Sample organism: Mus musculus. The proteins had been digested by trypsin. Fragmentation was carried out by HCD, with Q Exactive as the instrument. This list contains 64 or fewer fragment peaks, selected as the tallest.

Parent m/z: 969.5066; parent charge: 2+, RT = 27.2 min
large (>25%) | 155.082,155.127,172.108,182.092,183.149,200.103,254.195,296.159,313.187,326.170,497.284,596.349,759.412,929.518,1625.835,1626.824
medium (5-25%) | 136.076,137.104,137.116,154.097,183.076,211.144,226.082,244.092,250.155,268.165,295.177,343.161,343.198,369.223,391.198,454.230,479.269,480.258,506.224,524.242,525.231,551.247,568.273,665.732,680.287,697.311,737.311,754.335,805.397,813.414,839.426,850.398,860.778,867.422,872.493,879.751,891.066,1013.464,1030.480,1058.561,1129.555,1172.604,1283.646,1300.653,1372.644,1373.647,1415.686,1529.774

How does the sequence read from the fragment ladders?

Charge 2+ and m/z 969.5066 put the neutral mass of the precursor at 1936.999 Da.

Take water plus a proton (19.018) as the start and read the y series from the C-terminus:
y1 155.127: +136.109 = K(+8.01)
y2 254.195: +99.068 = V
y3 369.223: +115.028 = D
y4 497.284: +128.061 = Q
y5 596.349: +99.065 = V
y6 759.412: +163.063 = Y
y7 872.493: +113.081 = L/I
y8 929.518: +57.025 = G
y9 1058.561: +129.043 = E
y10 1172.604: +114.043 = N
y11 1300.653: +128.049 = Q
y12 1415.686: +115.033 = D
y14 1625.835: +210.149 = a gap that may be L/I + P (this step gives no order)
From: last y ion; to: whole peptide (MH+); difference: 312.17 = an unread stretch

b ions, from the N-terminus, starting at a proton (1.007):
b2 200.103: +199.096 = a gap that may be A + Q (this step gives no order)
b3 313.187: +113.084 = L/I

Combined: [199.096 Da]L[210.149 Da]DQNEGLYVQDVK(+8). These steps give only the mass of each gap. L = Leu or Ile.

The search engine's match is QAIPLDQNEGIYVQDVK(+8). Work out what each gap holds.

The gap of 199.096 is QA, calculated 199.096.
The gap of 210.149 is PL, calculated 210.137.
The whole peptide comes to 1936.999 Da, against 1936.999 measured.

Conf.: 99%
Explained peaks: 200.103 (b2), 313.187 (b3), 759.412 (y6), 172.108 (a2), 183.149 (IP-28 internal), 182.092 (b2-18), 326.170 (PLD internal), 296.159 (b3-17), 1626.824 (y14 M+1), 254.195 (y2), 929.518 (y8), 1625.835 (y14), 596.349 (y5), 497.284 (y4), 155.127 (y1), 211.144 (IP internal), 295.177 (b3-18), 369.223 (y3), 1415.686 (y12), 244.092 (DQ internal), 697.311 (PLDQNE internal), 454.230 (PLDQ internal), 183.076 (b2-17), 1172.604 (y10), 506.224 (YVQD internal), 136.076 (imm Y), 480.258 (y4-17), 1058.561 (y9), 479.269 (y4-18), 343.161 (VQD internal), 137.116 (y1-18), 1283.646 (y11-17), 813.414 (y14^2), 1300.653 (y11), 568.273 (PLDQN internal), 872.493 (y7), 391.198 (YVQ internal)